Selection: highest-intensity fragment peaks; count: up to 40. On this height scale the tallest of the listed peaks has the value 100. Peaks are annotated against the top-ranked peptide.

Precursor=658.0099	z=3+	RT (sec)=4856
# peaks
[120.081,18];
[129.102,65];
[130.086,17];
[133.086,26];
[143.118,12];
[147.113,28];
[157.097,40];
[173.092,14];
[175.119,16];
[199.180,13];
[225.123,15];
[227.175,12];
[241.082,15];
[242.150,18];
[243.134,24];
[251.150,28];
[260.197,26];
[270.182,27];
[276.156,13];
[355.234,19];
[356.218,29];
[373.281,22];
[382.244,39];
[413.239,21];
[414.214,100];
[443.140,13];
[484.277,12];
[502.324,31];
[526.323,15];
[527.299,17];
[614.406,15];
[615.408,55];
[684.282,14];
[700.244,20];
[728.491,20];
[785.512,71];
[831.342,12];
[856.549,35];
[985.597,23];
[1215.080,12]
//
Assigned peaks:
- 147.113: y1
- 260.197: y2
- 373.281: y3
- 502.324: y4
- 615.408: y5
- 728.491: y6
- 785.512: y7
- 856.549: y8
- 985.597: y9
- 157.097: b1
- 270.182: b2
- 130.086: y1-NH3
- 129.102: a1
- 199.180: int. LL-CO
- 225.123: int. LE-H2O
- 227.175: int. LL
- 242.150: int. LQ
- 243.134: int. LE
- 355.234: int. AGLL
- 356.218: int. LLE
- 413.239: int. GLLE
Candidates, best first: {"[+43.0058]-LLQTDDEEEAGLLELLK": 0.99}
Modified residues: carbamylation on the N-terminus; Precursor error: +1.5 ppm; Share of listed intensity explained: 60%; Precursor neutral mass: 1971.008 Da; Order taken from the database: Q3-E8

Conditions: Source organism: Homo sapiens. Conditions of this sample: clinical group: histologically normal; time: adult; material: CD4+ T cells; extract: basic reversed-phase peptide fractionation; method: basic reversed-phase fractionation, LTQ Orbitrap Elite; fraction: 12. The sample was digested using trypsin. Frag. method: HCD.